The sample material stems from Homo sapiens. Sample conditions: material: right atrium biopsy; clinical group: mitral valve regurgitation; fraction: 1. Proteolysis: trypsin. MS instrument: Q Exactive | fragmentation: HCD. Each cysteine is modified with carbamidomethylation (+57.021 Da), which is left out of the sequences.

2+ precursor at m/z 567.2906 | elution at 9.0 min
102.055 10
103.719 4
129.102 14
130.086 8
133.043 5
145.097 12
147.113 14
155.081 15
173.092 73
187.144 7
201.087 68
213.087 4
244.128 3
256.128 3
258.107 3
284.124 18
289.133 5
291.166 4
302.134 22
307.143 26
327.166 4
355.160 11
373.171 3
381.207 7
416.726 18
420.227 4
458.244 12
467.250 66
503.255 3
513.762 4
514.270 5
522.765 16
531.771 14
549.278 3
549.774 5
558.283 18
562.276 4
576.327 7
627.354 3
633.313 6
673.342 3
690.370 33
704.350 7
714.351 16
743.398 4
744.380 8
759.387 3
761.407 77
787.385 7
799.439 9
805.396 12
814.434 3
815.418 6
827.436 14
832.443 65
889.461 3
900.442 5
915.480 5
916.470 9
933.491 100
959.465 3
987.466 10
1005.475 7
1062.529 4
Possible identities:
#1 AETAANRICK | 99%
Calculated mass: 1132.5659 Da
Intensity explained: 85%
Residues the ladder does not order: none
Peak labels:
147.113,y1
307.143,y2
420.227,y3
576.327,y4
690.370,y5
761.407,y6
381.207,y6++
832.443,y7
416.726,y7++
933.491,y8
467.250,y8++
1062.529,y9
531.771,y9++
201.087,b2
302.134,b3
373.171,b4
714.351,b7
827.436,b8
987.466,b9
129.102,y1-H2O
130.086,y1-NH3
289.133,y2-H2O
673.342,y5-NH3
744.380,y6-NH3
815.418,y7-NH3
915.480,y8-H2O
916.470,y8-NH3
458.244,y8-H2O++
522.765,y9-H2O++
284.124,b3-H2O
355.160,b4-H2O
173.092,a2
799.439,a8
959.465,a9
558.283,prec-H2O++
244.128,internal-TAA
102.055,Imm-E
133.043,Imm-C(cam)